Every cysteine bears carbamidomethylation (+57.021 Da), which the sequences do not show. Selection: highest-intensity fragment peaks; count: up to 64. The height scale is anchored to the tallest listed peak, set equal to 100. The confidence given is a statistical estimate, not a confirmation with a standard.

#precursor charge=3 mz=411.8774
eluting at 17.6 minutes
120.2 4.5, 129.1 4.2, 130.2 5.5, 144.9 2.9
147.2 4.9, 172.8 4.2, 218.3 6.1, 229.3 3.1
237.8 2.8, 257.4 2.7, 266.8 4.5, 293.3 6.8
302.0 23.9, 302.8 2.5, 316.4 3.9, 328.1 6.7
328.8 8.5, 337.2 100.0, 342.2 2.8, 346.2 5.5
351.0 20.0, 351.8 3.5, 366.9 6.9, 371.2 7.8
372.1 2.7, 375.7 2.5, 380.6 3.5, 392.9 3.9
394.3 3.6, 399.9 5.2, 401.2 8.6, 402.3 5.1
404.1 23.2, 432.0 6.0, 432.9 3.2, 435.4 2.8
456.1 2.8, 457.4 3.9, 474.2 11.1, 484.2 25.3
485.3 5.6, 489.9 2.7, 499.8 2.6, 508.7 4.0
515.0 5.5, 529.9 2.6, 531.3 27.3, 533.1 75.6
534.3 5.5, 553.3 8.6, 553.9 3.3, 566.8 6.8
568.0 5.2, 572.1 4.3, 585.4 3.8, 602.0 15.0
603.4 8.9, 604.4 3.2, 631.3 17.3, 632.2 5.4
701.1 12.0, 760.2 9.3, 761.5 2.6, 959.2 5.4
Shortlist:
1. TAKDWVEGEAK, probability 0.99
Modifications: none | Calculated monoisotopic mass: 1232.6037 Da | Error: +5.4 ppm | Explained intensity: 37% | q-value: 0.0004 | Protein match: Ribonucleoside-triphosphate reductase class III catalytic subunit (C8U37_11194, A0A2T5IJN1) | Position in protein: 271-281 | Order not shown by the fragments: K3-W5, G8-E9
Fragment ions:
a2: 144.9
y1: 147.2
b5^2: 302.0
b6^2: 351.0
y4: 404.1
b9^2: 508.7
y9^2: 531.3
y5: 533.1
y5+i: 534.3
y10^2: 566.8
b5: 602.0
b6: 701.1

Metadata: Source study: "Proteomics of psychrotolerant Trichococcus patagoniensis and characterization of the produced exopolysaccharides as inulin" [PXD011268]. Sample source (organism): Trichococcus patagoniensis. Sample conditions: strain: DSM 18806T; material: cells; treatment: growth at 0 °C; extract: French press lysate, in-gel tryptic digest; fraction: gel slice b. The digestion used trypsin. Fragmentation was carried out by CID, with LTQ Orbitrap as the instrument. Fragment m/z values are accurate only to about 0.5.